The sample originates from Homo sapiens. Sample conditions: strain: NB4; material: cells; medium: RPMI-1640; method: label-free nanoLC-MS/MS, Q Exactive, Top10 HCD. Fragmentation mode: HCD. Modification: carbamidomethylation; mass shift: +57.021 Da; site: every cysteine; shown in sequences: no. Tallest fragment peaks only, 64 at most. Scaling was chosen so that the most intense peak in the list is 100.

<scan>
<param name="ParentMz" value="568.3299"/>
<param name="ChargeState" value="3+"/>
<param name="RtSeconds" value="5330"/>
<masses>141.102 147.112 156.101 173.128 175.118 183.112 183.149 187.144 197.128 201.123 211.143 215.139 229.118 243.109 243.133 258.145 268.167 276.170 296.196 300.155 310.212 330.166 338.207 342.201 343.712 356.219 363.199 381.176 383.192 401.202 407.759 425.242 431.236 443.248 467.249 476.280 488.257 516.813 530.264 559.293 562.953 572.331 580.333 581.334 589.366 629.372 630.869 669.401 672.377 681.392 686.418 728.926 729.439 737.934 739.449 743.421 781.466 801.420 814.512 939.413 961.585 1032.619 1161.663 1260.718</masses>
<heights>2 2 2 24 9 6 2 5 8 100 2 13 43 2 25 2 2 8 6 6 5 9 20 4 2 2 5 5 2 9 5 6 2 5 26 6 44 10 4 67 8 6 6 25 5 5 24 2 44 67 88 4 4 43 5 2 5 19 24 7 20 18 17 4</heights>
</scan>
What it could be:
1. DLITVEAFKPILSTR (0.99)
Modifications: none; Elemental formula: C78H131N19O23; Explained intensity: 62%; Bond coverage: 13 of 14; Residues whose order the peaks leave open: D1-L2
Fragment assignments: 175.118 y1 | 183.149 internal-PI-CO | 187.144 internal-IT-CO | 197.128 internal-IT-H2O | 201.123 a2 | 211.143 internal-PI | 215.139 internal-IT | 229.118 b2 | 276.170 y2 | 300.155 internal-VEA | 330.166 internal-TVE | 342.201 b3 | 343.712 y6 2+ | 363.199 y3 | 401.202 internal-TVEA | 407.759 y7 2+ | 425.242 b4-H2O | 443.248 b4 | 476.280 y4 | 516.813 y9 2+ | 581.334 y10 2+ | 589.366 y5 | 630.869 y11 2+ | 681.392 y12 2+ | 686.418 y6 | 728.926 y13-H2O 2+ | 737.934 y13 2+ | 814.512 y7 | 961.585 y8 | 1032.619 y9 | 1161.663 y10 | 1260.718 y11